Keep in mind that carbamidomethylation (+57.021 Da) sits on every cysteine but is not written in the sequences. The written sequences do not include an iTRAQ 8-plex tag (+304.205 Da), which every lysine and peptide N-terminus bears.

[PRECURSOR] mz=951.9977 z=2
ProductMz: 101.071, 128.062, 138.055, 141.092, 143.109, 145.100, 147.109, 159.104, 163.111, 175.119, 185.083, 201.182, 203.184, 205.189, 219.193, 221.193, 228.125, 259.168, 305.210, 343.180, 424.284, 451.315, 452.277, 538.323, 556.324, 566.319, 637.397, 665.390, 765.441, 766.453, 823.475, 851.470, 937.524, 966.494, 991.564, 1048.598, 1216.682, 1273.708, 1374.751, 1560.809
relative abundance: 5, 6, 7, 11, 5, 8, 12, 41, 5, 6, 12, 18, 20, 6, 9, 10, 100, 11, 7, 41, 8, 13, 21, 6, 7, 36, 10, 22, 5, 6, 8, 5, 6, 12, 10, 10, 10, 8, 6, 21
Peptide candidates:
1. FNVWDTAGQEK - 90%
Molecular formula: C72[13C]14H131N21[15N]2O25
Theoretical neutral mass: 1902.0097 Da
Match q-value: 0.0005
Observed mass: 1901.981 Da
Fragment assignments:
* 101.071 = imm Q
* 305.210 = whole tag
* 424.284 = a1
* 451.315 = y1
* 452.277 = b1
* 538.323 = a2
* 566.319 = b2
* 637.397 = a3
* 665.390 = b3
* 765.441 = y4
* 823.475 = a4
* 851.470 = b4
* 937.524 = y6
* 966.494 = b5

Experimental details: The sample material stems from Capra hircus. The sample: strain: Anhui white goat; material: ovary; itraq mix: prepubertal and pubertal ovaries. The proteins were cleaved with trypsin. Spectra were acquired on Q Exactive HF.